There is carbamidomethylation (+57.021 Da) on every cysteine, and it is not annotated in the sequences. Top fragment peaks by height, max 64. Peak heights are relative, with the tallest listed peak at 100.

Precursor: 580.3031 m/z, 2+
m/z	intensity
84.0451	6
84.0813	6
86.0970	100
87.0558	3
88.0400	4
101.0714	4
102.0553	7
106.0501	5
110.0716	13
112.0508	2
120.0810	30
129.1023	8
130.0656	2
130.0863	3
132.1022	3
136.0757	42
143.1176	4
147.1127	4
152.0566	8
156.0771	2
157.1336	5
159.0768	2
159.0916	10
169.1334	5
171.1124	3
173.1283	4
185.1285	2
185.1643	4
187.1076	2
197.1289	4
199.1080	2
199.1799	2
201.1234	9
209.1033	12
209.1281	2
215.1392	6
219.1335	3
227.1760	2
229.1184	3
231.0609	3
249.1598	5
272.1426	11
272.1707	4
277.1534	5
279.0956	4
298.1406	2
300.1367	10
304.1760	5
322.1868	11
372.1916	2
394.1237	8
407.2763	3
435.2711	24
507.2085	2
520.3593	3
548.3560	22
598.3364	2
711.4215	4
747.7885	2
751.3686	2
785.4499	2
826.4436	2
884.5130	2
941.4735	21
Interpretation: HALIIYDDLS
Match confidence: 99%
Modified residues: none; Formula: C53H82N12O17; Intensity explained: 65%; Precursor neutral mass: 1158.592 Da
Peak annotations:
86.0970 imm. L/I
136.0757 imm. Y
435.2711 b4
548.3560 b5
941.4735 b8
110.0716 imm. H
209.1033 b2
322.1868 b3
201.1234 y2-H2O
394.1237 YDD internal
249.1598 IY-CO internal
106.0501 y1
277.1534 IY internal
157.1336 AL-CO internal
304.1760 b3-H2O
88.0400 y1-H2O
279.0956 YD internal
711.4215 b6
520.3593 a5
407.2763 a4
231.0609 DD internal
219.1335 y2
229.1184 DL internal
199.1799 LI-CO internal
227.1760 LI internal
507.2085 IYDD internal
185.1285 AL internal
826.4436 b7

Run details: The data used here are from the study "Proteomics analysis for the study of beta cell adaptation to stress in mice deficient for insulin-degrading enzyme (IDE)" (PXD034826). Source species: Mus musculus. Sample conditions: strain: NOD; material: pancreatic islets. Protein digestion was performed with trypsin. Analysis was carried out on timsTOF. The software merged each recognised isotope cluster into one peak at charge 1.